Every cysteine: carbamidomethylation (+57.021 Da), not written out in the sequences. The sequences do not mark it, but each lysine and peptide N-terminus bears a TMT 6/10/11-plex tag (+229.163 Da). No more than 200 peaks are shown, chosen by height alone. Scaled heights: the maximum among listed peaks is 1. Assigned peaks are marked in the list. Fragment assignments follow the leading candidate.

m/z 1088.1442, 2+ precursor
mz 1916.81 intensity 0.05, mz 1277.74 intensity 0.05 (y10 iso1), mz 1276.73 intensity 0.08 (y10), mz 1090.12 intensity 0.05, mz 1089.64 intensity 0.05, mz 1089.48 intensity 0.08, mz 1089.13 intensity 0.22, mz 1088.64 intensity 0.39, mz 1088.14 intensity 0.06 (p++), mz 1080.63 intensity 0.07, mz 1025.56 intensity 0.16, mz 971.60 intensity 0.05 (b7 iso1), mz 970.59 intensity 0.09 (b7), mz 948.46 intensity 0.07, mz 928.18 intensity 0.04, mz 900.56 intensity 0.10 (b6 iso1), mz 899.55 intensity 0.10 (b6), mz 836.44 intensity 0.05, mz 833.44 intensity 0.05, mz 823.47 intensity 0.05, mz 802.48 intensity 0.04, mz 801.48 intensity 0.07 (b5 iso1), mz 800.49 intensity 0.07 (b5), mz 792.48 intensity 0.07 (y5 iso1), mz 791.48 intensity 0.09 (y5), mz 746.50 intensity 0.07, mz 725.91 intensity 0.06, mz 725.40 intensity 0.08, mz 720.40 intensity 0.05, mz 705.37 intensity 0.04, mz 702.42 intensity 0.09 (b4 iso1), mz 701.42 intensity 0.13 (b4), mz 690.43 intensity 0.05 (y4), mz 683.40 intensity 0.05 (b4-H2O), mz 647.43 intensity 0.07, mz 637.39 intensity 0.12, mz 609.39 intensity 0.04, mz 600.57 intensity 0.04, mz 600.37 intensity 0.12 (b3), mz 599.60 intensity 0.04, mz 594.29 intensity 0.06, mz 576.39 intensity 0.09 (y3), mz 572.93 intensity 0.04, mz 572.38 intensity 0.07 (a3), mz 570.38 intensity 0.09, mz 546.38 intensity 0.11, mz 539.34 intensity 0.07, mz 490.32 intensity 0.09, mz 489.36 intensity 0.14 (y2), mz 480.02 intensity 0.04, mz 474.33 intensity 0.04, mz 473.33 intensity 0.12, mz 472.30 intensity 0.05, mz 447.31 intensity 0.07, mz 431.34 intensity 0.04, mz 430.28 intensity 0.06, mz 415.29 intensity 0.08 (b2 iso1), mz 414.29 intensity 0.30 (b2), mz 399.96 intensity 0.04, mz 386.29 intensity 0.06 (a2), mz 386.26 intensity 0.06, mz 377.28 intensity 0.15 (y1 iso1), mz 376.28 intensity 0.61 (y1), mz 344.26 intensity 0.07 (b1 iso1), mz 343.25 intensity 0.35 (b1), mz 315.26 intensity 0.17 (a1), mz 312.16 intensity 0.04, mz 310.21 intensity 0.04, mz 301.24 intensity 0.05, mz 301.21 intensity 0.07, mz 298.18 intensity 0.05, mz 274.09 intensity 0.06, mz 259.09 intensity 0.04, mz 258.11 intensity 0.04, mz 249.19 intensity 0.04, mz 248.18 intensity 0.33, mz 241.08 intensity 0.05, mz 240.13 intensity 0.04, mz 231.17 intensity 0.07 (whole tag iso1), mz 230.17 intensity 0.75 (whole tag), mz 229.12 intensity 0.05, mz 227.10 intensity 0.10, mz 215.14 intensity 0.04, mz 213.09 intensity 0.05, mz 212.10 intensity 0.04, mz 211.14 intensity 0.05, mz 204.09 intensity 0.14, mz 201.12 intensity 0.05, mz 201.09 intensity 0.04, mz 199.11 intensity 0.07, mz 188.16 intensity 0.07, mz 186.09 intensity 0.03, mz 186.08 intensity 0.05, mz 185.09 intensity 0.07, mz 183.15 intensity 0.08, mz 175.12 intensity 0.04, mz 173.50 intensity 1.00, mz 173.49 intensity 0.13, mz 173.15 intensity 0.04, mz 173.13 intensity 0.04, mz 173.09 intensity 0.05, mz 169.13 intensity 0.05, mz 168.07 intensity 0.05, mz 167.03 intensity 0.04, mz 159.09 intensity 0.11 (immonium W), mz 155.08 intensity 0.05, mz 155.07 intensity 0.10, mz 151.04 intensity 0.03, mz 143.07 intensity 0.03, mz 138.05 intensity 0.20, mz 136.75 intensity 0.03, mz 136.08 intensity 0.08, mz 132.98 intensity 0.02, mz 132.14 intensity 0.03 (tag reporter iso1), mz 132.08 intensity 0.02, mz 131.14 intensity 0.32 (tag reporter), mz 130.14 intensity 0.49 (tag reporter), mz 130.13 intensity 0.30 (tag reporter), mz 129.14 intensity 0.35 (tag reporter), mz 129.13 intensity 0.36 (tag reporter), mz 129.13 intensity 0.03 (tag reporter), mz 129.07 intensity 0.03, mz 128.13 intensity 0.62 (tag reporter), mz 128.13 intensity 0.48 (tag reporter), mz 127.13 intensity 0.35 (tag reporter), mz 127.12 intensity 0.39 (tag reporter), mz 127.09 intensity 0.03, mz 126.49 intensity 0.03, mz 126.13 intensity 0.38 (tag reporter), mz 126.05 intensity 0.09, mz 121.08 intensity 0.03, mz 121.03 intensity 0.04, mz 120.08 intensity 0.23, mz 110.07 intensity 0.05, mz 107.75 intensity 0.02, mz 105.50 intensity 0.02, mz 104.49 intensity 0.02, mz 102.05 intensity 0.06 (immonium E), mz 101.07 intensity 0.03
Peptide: LAWTVVASEVVTNSLK
ID confidence: 99%
Mods: only the fixed ones
Precursor mass error: +1.0 ppm
Share of listed intensity explained: 53%
Cleavages seen: 12 of 15
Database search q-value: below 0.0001
Stretches of unproven order: S8-V11

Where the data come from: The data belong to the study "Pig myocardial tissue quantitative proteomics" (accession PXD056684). Sample species: Sus scrofa domesticus. The sample: strain: Large White; material: myocardial tissue. Proteins were digested with trypsin. Data were collected with HCD fragmentation on Orbitrap Fusion.